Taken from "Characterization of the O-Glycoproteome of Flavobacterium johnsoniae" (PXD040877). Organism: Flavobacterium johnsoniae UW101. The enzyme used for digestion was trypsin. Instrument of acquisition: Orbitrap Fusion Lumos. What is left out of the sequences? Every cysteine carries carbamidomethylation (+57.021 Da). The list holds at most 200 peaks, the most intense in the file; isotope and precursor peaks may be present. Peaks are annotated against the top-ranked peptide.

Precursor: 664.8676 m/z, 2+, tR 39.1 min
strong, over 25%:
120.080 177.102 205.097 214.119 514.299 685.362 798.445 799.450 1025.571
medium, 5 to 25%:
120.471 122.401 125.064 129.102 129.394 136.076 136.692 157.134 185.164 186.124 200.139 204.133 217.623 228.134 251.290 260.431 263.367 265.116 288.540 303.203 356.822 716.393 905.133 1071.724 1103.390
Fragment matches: y2 204.133; y3 303.203; y5 514.299; y7 685.362; y8 798.445; y10 1025.571; b2 205.097; y1-H2O 129.102; y2-H2O 186.124; a2 177.102; int(NI-CO) 200.139; int(VN) 214.119; int(NI) 228.134; imm. F 120.080; y8 13C 799.450
Potential peptides:
1) GFVNIIGNPNVGK	very high
Formula: C60H97N17O17
Backbone bonds with an ion: 7 of 12
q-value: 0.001
Source protein: GTPase Era (era, A5FIQ9)
Location: 8-20
Neutral mass: 1327.721 Da
Termini: one end was not made by the enzyme